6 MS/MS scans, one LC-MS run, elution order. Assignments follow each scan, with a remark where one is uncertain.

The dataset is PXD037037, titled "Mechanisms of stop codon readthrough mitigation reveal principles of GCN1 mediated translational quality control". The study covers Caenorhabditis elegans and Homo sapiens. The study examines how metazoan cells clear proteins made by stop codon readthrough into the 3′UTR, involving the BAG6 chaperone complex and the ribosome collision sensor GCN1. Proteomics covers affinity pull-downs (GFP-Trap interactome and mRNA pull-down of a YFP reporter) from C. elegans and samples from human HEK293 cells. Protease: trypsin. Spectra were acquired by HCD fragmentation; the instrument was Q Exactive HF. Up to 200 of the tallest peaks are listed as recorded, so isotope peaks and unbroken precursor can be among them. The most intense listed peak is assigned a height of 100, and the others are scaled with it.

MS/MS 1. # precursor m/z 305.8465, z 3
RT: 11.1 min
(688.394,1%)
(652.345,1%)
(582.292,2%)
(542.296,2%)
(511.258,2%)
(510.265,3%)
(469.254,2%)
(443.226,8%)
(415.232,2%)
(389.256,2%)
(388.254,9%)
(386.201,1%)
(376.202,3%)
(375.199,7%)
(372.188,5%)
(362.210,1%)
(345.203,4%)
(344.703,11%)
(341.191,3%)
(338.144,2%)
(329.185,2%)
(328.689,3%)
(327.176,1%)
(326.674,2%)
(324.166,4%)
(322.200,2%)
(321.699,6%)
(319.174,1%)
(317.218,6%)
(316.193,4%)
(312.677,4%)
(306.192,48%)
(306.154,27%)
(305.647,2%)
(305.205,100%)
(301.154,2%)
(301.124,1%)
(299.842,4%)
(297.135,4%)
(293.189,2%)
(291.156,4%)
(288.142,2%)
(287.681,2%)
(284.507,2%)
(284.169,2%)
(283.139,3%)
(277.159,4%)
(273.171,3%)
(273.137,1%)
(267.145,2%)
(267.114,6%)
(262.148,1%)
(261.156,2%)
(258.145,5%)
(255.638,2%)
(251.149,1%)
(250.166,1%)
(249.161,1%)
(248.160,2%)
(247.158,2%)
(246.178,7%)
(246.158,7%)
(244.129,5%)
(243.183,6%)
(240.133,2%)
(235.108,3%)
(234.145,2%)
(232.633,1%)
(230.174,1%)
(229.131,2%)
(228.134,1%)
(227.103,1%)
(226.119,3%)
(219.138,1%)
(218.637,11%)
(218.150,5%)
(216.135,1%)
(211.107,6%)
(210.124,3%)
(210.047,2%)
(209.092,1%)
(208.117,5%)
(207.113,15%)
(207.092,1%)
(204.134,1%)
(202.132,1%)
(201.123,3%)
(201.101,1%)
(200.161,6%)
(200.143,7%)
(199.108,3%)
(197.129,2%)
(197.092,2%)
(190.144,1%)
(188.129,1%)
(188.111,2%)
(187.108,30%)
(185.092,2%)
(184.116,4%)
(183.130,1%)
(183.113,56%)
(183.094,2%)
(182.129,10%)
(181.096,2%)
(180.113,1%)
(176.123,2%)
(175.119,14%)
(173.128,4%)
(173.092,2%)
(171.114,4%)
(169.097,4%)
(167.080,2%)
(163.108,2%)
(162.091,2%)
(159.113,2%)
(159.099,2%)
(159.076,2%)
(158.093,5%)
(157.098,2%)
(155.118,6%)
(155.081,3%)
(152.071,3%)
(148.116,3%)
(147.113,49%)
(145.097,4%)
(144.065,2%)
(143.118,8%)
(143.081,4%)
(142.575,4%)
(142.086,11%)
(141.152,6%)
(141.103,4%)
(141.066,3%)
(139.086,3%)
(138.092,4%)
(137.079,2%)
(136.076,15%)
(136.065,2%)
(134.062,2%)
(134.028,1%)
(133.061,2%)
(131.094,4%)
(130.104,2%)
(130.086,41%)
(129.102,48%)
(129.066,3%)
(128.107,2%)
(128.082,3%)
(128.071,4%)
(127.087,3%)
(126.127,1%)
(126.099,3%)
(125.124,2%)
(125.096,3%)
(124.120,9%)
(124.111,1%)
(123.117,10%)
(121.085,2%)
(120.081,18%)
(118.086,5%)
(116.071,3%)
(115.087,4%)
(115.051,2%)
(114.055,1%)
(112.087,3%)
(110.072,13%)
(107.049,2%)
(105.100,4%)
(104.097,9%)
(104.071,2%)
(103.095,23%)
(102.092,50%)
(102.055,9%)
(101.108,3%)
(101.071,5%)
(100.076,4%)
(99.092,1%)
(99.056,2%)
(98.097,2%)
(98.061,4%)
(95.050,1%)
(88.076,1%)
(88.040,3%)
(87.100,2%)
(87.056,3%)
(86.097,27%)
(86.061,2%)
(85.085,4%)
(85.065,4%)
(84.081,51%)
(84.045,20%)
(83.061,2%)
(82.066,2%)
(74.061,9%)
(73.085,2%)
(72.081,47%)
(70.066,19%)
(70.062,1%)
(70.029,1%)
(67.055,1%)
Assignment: QVGGK(+58.01)AAVK, 0.70
Neutral mass: 914.518 Da
What each peak is: immonium V = 72.081, immonium V isotope = 73.085, y1++ = 74.061, immonium Q-NH3 = 84.045, immonium K-NH3 = 84.081, immonium K-NH3 isotope = 85.085, a1 = 101.071, immonium K = 101.108, y1-H2O = 129.102, y1-NH3 = 130.086, y1-H2O isotope = 130.104, y1 = 147.113, y1 isotope = 148.116, y3++ = 159.113, a2 = 200.143, b2-H2O = 210.124, b2-NH3 = 211.107, b2 = 228.134, y2 = 246.178, b5-H2O++ = 255.638, b3-H2O = 267.145, y5++ = 287.681, b6-H2O++ = 291.156, precursor-H2O+++ = 299.842, y6++ = 316.193, y3 = 317.218, b4-H2O = 324.166, b7-H2O++ = 326.674, b7-H2O++ isotope = 327.176, internal K(+58.01)AA = 329.185, y7++ = 344.703, y7++ isotope = 345.203, internal GGK(+58.01)A = 372.188, internal GK(+58.01)AA = 386.201, y4 = 388.254, y4 isotope = 389.256, b5-H2O = 510.265, b5-NH3 = 511.258, b6-NH3 = 582.292, b7-H2O = 652.345, y7 = 688.394

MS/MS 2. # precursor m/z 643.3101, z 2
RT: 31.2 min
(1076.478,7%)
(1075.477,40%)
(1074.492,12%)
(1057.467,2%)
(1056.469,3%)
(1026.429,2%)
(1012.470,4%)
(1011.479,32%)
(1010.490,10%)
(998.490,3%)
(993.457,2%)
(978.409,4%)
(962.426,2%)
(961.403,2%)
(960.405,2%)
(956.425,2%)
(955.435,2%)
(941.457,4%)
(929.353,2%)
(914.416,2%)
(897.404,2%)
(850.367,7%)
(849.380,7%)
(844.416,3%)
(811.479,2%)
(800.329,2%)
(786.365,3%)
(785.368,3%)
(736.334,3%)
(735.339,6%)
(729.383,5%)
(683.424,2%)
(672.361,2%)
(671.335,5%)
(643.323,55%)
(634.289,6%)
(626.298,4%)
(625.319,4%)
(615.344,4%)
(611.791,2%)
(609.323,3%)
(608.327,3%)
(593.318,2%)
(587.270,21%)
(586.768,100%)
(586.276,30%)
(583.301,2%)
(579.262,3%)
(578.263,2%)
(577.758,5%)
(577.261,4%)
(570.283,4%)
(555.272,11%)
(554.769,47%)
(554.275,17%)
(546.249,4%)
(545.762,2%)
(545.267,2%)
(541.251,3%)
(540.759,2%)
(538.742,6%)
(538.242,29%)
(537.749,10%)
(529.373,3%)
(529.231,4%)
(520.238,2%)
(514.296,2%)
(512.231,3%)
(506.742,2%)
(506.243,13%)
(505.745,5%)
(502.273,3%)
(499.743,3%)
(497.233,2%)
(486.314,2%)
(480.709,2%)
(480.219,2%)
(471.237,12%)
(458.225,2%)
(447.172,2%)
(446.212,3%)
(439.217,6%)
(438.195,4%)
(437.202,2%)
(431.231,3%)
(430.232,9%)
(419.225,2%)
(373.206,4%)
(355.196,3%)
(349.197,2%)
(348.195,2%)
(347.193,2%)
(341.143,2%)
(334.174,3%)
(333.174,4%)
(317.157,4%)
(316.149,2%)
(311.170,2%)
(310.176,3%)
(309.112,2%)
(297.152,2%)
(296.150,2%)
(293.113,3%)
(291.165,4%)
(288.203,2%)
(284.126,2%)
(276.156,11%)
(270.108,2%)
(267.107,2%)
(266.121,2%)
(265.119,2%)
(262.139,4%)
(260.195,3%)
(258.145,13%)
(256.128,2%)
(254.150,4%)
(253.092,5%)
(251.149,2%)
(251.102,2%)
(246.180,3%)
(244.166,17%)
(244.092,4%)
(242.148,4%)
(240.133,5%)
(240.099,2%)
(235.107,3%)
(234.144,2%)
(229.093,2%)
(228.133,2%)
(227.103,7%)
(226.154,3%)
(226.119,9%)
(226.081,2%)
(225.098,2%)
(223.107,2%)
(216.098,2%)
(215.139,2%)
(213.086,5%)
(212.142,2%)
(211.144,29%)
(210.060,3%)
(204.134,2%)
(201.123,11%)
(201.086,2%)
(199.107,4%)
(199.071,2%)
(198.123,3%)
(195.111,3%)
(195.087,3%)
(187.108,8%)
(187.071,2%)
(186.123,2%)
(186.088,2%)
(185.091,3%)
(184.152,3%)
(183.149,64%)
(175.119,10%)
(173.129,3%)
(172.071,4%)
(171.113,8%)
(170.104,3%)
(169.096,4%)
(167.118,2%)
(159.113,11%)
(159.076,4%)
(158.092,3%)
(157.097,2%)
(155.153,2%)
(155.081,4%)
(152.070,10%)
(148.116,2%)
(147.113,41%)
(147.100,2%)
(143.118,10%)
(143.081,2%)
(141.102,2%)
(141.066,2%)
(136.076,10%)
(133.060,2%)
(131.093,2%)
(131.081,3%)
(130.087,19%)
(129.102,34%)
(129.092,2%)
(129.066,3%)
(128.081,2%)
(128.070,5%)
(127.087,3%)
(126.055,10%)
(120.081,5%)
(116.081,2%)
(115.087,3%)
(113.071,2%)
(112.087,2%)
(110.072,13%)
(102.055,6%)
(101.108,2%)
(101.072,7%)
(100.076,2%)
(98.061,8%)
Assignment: LPPQN(+0.98)TGM(+15.99)GPEK, 0.65 or LPPQ(+0.98)NTGM(+15.99)GPEK, 0.30
Positional isomers that this scan does not fully resolve.
From protein: Large ribosomal subunit protein uL10 (rplp-0, Q93572); Location: 123-134; Neutral mass: 1284.606 Da
What each peak is, taking the likeliest candidate: immonium Q = 101.072, immonium K = 101.108, immonium E = 102.055, internal GP-CO = 127.087, y1-H2O = 129.102, y1-NH3 = 130.087, internal TG-CO = 131.081, internal TG-H2O = 141.066, y1 = 147.113, y1 isotope = 148.116, internal GP = 155.081, internal TG = 159.076, internal PP-CO = 167.118, a2 = 183.149, a2 isotope = 184.152, internal PP = 195.111, internal PQ-CO = 198.123, internal PE-CO = 199.107, b2 = 211.144, internal QN(+0.98)-CO = 216.098, internal PQ = 226.119, internal PE = 227.103, internal QN(+0.98) = 244.092, y2-H2O = 258.145, y2 = 276.156, internal GPE = 284.126, y3-H2O = 355.196, y3 = 373.206, b4-NH3 = 419.225, y4 = 430.232, y9-H2O++ = 480.709, y10-CH4SO++ = 506.243, y10-CH4SO++ isotope = 506.742, y10-H2O++ = 529.231, y10++ = 538.242, y10++ isotope = 538.742, y11-CH4SO++ = 554.769, y11-CH4SO++ isotope = 555.272, y5 = 577.261, y11-H2O++ = 577.758, y11-H2O++ isotope = 578.263, y11++ = 586.768, y11++ isotope = 587.270, y6 = 634.289, y7-CH4SO = 671.335, y7 = 735.339, y8-CH4SO = 786.365, y8 = 850.367, y9-H2O = 960.405, y9-H2O isotope = 961.403, y9 = 978.409, y10-CH4SO = 1011.479, y10 = 1075.477, y10 isotope = 1076.478

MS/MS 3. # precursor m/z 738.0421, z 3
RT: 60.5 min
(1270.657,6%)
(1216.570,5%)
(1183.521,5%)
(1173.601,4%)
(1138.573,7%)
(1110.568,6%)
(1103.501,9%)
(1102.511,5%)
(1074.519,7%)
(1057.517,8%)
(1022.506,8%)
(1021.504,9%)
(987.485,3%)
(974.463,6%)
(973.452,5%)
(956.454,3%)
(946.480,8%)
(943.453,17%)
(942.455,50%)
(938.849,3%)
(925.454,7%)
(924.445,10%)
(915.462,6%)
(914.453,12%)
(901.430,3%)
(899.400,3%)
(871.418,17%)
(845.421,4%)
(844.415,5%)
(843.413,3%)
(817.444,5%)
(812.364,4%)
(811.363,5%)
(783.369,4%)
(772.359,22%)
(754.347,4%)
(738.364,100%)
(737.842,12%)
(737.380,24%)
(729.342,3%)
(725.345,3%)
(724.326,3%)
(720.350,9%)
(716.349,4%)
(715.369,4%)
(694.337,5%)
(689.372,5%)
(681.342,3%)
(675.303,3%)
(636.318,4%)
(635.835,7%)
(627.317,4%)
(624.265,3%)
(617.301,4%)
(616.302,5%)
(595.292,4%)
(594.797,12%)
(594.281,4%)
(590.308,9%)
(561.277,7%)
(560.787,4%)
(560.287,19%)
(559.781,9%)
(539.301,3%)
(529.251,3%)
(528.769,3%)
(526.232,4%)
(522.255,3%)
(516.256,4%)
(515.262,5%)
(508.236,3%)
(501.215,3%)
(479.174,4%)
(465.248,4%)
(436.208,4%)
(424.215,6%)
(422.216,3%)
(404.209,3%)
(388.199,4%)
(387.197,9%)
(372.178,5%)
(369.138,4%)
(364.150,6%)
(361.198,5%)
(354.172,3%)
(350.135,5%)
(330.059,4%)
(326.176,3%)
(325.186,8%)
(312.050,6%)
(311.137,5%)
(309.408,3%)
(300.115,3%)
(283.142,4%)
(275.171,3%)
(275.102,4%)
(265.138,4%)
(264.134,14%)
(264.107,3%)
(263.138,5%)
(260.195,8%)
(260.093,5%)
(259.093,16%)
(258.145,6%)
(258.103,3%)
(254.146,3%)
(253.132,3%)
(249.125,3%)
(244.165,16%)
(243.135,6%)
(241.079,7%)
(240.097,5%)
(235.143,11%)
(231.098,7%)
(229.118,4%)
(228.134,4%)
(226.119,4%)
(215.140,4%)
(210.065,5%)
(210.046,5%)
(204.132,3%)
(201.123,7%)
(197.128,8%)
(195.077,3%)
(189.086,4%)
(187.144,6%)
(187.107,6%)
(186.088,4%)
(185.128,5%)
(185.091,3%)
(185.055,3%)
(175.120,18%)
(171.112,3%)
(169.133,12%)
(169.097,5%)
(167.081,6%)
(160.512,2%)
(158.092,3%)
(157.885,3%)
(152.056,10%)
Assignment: EERVEEVAPVQEQVK(+58.01)EQK, 0.75
Neutral mass: 2211.104 Da
What each peak is: a2 = 231.098, b2-H2O = 241.079, b4-NH3++ = 249.125, y2-NH3 = 258.145, b2 = 259.093, b2 isotope = 260.093, y2 = 275.171, internal PVQ = 325.186, a3 = 387.197, a3 isotope = 388.199, y3 = 404.209, b7++ = 436.208, y8-H2O++ = 528.769, y8-NH3++ = 529.251, b10-NH3++ = 561.277, y4 = 590.308, y10-NH3++ = 627.317, y10++ = 635.835, y5 = 689.372, b6-H2O = 754.347, b6 = 772.359, y6 = 817.444, a7 = 843.413, b7 = 871.418, a8 = 914.453, a8 isotope = 915.462, b8-H2O = 924.445, b8-H2O isotope = 925.454, b8 = 942.455, b8 isotope = 943.453, y7 = 946.480, b9-H2O = 1021.504, b9-H2O isotope = 1022.506, y8-NH3 = 1057.517, y8 = 1074.519, b10 = 1138.573, y9 = 1173.601, y10 = 1270.657

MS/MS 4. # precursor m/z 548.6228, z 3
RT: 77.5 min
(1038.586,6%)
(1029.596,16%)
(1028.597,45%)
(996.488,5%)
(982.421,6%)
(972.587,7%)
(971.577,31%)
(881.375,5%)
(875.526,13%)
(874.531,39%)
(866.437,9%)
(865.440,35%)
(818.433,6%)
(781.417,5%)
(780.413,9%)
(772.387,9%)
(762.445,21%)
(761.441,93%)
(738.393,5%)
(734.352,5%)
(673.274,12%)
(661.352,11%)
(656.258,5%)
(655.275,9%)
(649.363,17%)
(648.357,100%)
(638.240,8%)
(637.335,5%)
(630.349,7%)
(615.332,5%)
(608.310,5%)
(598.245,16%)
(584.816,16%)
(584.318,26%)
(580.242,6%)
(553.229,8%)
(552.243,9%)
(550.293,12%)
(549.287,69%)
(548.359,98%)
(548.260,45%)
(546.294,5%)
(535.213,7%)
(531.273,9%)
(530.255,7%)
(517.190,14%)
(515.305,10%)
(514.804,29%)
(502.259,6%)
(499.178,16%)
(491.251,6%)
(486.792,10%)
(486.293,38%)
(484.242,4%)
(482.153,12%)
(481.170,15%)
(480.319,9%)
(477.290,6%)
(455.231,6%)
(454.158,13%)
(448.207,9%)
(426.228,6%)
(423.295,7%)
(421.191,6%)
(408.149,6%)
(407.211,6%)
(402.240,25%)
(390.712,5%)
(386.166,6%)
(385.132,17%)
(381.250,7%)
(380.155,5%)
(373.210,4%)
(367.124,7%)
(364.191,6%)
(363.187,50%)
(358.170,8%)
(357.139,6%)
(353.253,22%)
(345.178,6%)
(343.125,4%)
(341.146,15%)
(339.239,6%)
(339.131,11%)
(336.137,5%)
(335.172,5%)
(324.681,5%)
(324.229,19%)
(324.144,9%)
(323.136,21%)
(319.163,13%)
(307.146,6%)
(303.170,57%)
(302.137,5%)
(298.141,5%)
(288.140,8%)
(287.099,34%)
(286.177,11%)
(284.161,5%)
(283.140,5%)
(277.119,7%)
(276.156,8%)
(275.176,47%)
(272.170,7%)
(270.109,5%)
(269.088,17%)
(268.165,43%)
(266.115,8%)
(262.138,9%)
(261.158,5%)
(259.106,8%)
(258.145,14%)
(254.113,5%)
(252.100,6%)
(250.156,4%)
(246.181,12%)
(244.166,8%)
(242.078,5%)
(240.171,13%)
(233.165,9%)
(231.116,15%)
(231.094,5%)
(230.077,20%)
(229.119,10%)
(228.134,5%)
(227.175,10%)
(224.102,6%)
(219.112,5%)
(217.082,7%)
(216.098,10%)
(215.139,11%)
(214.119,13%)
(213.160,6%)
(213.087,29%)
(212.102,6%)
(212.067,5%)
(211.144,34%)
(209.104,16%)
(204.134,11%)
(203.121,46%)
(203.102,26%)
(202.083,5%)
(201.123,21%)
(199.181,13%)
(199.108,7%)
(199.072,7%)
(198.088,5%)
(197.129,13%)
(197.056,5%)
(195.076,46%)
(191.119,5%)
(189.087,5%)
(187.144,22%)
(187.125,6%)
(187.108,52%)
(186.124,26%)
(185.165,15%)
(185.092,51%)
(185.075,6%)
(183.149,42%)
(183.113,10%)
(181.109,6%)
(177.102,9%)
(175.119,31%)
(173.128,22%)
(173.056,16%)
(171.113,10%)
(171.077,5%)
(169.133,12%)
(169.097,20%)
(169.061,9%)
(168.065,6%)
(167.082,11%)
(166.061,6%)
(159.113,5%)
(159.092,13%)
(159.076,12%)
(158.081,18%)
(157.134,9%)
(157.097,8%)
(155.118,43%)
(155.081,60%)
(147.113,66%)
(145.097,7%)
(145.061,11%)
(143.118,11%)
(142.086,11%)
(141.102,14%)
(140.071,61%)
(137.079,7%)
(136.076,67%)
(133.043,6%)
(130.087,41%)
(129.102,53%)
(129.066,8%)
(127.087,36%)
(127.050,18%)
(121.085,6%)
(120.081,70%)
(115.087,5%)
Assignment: ETGDNVGPLIVK(+58.01)SEK, 0.75
Neutral mass: 1642.847 Da
What each peak is: y1-H2O = 129.102, y1-NH3 = 130.087, y1 = 147.113, a2 = 203.102, b2-H2O = 213.087, b2 = 231.094, y2-H2O = 258.145, internal GPL = 268.165, b3-H2O = 270.109, y2 = 276.156, internal GDN = 287.099, internal PLI = 324.229, y5++ = 324.681, y3-H2O = 345.178, y3 = 363.187, y3 isotope = 364.191, internal VK(+58.01)S = 373.210, internal GPLI = 381.250, b4-H2O = 385.132, internal GDNV = 386.166, internal PLIV = 423.295, y8-H2O++ = 477.290, y8++ = 486.293, y8++ isotope = 486.792, b5-H2O = 499.178, y9++ = 514.804, y9++ isotope = 515.305, b5 = 517.190, y4-H2O = 531.273, b6-H2O = 598.245, y5-H2O = 630.349, y5 = 648.357, y5 isotope = 649.363, b7-H2O = 655.275, b7-NH3 = 656.258, b7 = 673.274, y6 = 761.441, y6 isotope = 762.445, y7 = 874.531, y8 = 971.577, y8 isotope = 972.587, b10 = 996.488, y9 = 1028.597, y9 isotope = 1029.596

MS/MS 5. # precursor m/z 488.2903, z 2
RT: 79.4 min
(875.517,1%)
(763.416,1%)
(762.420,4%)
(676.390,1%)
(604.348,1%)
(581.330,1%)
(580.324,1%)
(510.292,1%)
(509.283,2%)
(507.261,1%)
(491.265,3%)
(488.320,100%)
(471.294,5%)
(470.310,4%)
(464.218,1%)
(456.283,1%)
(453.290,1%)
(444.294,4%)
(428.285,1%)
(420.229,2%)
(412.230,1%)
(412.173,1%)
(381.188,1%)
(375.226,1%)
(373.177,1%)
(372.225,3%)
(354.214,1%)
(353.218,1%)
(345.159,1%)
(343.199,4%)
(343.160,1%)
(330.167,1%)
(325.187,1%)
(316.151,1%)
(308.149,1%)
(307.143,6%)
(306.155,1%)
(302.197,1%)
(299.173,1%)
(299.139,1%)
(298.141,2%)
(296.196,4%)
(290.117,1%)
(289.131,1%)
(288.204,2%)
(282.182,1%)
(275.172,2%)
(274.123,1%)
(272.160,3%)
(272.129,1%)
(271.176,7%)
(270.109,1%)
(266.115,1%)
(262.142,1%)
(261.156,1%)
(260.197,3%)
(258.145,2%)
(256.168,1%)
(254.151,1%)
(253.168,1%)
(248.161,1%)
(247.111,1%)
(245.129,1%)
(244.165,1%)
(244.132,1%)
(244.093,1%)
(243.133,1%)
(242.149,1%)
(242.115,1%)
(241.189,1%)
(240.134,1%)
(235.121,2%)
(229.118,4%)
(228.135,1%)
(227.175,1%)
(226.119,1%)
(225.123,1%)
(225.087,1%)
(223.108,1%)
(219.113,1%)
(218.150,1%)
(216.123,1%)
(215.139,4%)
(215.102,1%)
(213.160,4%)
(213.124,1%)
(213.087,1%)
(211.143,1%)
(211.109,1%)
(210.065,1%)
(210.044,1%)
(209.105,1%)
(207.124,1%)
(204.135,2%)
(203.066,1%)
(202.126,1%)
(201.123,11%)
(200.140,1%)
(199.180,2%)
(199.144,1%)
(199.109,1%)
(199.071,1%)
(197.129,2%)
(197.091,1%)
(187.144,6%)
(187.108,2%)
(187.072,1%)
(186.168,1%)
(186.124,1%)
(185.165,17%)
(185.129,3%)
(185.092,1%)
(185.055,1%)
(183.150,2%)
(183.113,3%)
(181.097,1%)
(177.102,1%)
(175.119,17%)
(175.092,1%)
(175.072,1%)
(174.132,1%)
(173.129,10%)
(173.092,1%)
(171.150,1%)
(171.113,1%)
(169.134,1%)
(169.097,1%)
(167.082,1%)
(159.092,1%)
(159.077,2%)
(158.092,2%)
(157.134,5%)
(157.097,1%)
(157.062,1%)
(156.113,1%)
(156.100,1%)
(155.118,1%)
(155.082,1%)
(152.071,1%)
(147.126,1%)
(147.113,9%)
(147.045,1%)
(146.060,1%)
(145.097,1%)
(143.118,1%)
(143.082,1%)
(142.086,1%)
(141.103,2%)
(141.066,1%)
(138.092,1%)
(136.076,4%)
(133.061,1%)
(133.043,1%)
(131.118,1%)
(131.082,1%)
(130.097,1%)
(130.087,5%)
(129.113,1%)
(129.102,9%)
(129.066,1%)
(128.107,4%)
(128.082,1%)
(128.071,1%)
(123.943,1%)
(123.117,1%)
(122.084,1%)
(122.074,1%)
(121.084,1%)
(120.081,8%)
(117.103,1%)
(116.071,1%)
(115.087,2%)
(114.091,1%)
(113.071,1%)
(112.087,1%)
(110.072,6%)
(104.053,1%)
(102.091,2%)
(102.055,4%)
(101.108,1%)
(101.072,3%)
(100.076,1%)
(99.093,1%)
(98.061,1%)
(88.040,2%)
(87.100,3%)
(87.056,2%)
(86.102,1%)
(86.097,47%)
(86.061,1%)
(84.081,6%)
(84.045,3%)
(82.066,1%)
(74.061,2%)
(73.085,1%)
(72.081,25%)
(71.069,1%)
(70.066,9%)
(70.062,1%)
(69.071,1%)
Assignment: VISAIALC(+57.02)K via the M+1 peak, 0.85
Share of listed intensity explained: 30%; From protein: WSN domain-containing protein (moa-1, C3JXD8); Location: 199-207; Neutral mass: 974.566 Da (M+1 peak); Stretches of unproven order: V1-I2, S3-A4
What each peak is: immonium V = 72.081, immonium V isotope = 73.085, immonium K-NH3 = 84.081, immonium L/I = 86.097, immonium L/I isotope = 87.100, immonium K = 101.108, y1-H2O = 129.102, y1-NH3 = 130.087, immonium C(cam) = 133.043, y1 = 147.113, a2 = 185.165, a2 isotope = 186.168, b2 = 213.160, internal ISA-H2O = 254.151, internal AIA = 256.168, internal ISA = 272.160, b3-H2O = 282.182, y2-H2O = 289.131, y2-NH3 = 290.117, y2 = 307.143, y2 isotope = 308.149, internal SAIA = 343.199, internal ALC(+57.02) = 345.159, b4-H2O = 353.218, y3 = 420.229, y4 = 491.265, y5 = 604.348, y7 = 762.420

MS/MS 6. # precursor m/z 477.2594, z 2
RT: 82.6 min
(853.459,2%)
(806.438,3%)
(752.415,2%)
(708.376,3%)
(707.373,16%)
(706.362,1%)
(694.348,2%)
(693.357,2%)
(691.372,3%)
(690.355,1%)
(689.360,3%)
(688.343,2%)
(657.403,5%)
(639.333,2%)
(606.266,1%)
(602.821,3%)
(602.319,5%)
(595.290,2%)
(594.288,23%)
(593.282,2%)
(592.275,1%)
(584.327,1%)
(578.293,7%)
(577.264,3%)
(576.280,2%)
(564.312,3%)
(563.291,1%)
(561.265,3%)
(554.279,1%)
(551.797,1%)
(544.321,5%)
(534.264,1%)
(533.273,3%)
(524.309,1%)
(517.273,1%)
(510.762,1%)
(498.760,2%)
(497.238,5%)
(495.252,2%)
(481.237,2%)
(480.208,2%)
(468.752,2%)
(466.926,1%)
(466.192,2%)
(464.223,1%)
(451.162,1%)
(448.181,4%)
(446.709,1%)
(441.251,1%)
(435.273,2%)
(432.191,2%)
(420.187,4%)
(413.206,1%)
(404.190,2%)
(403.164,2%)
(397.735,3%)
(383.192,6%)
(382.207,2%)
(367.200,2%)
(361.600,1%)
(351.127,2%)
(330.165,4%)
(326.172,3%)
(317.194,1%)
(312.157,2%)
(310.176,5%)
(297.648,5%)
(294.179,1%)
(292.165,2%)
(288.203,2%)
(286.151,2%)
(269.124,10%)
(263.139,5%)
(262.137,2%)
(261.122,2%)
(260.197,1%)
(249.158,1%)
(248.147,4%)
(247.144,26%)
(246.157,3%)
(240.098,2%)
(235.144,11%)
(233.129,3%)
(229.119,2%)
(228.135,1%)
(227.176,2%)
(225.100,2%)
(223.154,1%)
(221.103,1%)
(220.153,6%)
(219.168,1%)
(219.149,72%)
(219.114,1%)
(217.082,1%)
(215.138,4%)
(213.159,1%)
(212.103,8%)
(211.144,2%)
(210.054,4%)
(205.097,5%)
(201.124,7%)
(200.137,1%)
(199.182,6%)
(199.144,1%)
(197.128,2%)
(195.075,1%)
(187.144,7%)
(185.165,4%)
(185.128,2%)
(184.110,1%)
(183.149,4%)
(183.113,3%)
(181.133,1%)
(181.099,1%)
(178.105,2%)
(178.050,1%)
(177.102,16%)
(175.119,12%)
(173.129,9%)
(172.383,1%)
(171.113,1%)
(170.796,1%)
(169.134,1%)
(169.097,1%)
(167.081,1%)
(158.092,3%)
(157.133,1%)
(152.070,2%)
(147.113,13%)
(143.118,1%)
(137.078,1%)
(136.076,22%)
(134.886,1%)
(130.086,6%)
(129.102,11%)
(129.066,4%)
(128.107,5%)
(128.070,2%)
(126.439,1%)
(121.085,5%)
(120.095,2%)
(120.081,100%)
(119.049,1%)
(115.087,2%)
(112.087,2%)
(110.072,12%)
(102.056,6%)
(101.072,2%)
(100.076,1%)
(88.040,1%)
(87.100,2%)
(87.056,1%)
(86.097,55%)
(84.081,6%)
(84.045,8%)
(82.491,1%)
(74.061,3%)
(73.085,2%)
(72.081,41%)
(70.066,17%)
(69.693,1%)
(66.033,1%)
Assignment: FVLP(+15.99)NGYK, 0.25
Neutral mass: 952.504 Da
What each peak is: immonium P = 70.066, immonium V = 72.081, immonium V isotope = 73.085, immonium K-NH3 = 84.081, immonium L/I = 86.097, immonium N = 87.056, immonium L/I isotope = 87.100, immonium F = 120.081, immonium F isotope = 121.085, y1-H2O = 129.102, y1-NH3 = 130.086, immonium Y = 136.076, immonium Y isotope = 137.078, y1 = 147.113, internal VL-CO = 185.165, internal VL = 213.159, a2 = 219.149, a2 isotope = 220.153, b2 = 247.144, b2 isotope = 248.147, y2-H2O = 292.165, y5++ = 297.648, y2 = 310.176, y3 = 367.200, internal P(+15.99)NGY = 448.181, y4 = 481.237, y5-NH3 = 577.264, y5 = 594.288, y5 isotope = 595.290, y6 = 707.373, y6 isotope = 708.376, y7 = 806.438